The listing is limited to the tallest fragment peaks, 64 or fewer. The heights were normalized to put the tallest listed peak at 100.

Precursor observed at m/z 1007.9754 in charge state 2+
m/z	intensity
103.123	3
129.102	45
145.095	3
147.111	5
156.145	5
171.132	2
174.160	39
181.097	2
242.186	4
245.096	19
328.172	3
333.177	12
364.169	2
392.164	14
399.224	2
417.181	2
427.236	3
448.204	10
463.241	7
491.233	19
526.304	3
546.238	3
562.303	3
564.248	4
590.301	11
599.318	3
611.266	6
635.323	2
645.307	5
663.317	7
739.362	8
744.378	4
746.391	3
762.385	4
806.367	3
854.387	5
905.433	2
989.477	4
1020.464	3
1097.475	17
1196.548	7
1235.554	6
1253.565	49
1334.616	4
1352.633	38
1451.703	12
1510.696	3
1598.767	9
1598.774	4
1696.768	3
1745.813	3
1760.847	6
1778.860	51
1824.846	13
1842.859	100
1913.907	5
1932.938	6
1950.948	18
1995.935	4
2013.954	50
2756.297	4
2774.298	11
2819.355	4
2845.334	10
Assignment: TAPM(+15.99)FVVGVNEDKYN(+0.98)GEK
Confidence: fairly confident, 95%
Modified residues: oxidation on M4 and deamidation on N15 | Theoretical neutral mass: 2013.9354 Da | Backbone bonds with an ion: 15 of 17 | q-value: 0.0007 | Observed mass: 2013.936 Da
Assignments:
  147.111 y1
  333.177 y3
  448.204 y4
  611.266 y5
  739.362 y6
  854.387 y7
  1097.475 y9
  1196.548 y10
  1253.565 y11
  1352.633 y12
  1451.703 y13
  1598.767 y14
  1745.813 y15
  1842.859 y16
  1913.907 y17
  417.181 b4
  564.248 b5
  663.317 b6
  762.385 b7
  129.102 y1-H2O
  1235.554 y11-H2O
  1334.616 y12-H2O
  1778.860 y16-CH4SO
  1824.846 y16-H2O
  546.238 b5-H2O
  599.318 b6-CH4SO
  645.307 b6-H2O
  744.378 b7-H2O
  145.095 a2
  635.323 a6
  245.096 PM(+15.99) internal
  392.164 PM(+15.99)F internal
  491.233 PM(+15.99)FV internal
  590.301 PM(+15.99)FVV internal

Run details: The digest was prepared with trypsin.